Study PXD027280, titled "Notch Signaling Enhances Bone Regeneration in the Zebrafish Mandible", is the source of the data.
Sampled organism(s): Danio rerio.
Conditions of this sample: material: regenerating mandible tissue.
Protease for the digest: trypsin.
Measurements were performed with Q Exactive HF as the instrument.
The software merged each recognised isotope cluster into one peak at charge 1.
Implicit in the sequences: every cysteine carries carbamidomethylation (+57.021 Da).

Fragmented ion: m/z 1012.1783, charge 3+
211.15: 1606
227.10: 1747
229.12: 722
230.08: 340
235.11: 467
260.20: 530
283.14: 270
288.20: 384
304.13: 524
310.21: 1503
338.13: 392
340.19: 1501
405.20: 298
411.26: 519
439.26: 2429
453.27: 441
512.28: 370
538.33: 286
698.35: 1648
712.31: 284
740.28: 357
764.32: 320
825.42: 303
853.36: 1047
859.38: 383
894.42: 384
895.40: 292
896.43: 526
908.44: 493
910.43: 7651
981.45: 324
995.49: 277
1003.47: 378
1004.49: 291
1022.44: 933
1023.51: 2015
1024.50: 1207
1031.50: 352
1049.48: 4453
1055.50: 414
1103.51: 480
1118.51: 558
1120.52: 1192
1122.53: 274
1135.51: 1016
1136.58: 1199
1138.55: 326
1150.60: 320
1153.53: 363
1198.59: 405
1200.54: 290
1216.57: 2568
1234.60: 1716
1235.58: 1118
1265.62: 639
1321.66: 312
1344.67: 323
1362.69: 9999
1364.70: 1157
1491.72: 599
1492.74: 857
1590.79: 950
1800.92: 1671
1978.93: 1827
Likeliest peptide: YASICQQNGIVPIVEPEILPDGEHDLK [very high, 99%]
Modified residues: only the fixed ones; Share of listed intensity explained: 66%; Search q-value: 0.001; Protein match: Fructose-bisphosphate aldolase C-B (aldocb, Q8JH70); Protein positions: 174-200; Taxon: Danio rerio
Explained peaks: 211.15 is int. PI, 227.10 is int. EP, 229.12 is int. VE, 235.11 is b(2), 260.20 is y(2), 304.13 is b(3)-H2O, 310.21 is int. IVP, 340.19 is int. PEI, 439.26 is int. PIVE, 453.27 is int. PEIL, 512.28 is y(4), 698.35 is y(6), 910.43 is y(8), 1022.44 is b(9), 1023.51 is y(9), 1118.51 is b(10)-NH3, 1135.51 is b(10), 1136.58 is y(10), 1216.57 is b(11)-H2O, 1234.60 is b(11), 1265.62 is y(11), 1321.66 is b(24)-H2O²⁺, 1344.67 is y(12)-H2O, 1362.69 is y(12), 1491.72 is y(13), 1590.79 is y(14), 1800.92 is y(16)